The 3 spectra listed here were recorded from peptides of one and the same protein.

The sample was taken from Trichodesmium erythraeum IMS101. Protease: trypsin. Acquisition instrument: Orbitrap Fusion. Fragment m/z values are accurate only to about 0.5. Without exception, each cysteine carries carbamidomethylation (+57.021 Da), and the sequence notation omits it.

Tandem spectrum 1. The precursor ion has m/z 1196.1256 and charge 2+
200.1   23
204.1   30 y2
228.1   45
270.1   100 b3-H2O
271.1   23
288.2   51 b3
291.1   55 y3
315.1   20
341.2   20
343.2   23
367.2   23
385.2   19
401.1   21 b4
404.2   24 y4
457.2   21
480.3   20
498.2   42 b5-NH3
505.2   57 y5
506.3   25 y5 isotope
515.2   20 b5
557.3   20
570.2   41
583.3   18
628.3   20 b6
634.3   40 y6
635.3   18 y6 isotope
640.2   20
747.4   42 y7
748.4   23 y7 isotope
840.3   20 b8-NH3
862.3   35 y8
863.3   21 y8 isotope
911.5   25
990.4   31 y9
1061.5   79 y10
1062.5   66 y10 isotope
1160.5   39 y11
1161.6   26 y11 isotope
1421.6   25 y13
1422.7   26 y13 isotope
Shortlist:
* SSLINIDNINFVAQDLETLSGK (almost certain)

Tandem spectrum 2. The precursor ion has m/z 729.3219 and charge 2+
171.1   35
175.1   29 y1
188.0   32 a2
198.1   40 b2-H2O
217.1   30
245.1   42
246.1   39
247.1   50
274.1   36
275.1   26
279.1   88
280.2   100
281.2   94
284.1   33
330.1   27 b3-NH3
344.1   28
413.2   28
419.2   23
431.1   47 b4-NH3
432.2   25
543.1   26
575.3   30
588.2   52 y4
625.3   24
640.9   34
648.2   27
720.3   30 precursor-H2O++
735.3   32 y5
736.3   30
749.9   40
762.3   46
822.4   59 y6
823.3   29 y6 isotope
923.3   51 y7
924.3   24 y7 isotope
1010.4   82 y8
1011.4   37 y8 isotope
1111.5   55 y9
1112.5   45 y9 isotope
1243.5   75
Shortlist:
* QSMTSTSFYYSR (almost certain)

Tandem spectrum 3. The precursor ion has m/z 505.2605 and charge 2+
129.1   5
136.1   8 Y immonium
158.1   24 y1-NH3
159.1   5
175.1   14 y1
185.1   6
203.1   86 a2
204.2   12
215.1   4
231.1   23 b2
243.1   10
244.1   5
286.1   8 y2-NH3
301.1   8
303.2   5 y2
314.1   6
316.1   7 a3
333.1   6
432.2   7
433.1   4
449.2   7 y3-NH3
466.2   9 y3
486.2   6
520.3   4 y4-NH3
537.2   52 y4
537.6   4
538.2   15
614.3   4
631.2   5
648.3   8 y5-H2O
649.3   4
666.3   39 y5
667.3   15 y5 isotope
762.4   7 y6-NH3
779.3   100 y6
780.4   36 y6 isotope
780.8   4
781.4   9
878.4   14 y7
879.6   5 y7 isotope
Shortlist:
* MVLEAYQR (almost certain)

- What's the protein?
  Magnesium protoporphyrin IX methyltransferase (Tery_4469, Q10WB8).

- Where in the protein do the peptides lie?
  MVLEAYQR (94-101), SSLINIDNINFVAQDLETLSGK (104-125), QSMTSTSFYYSR (210-221).

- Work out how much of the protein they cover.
  They account for 42 of the protein's 228 residues (18%).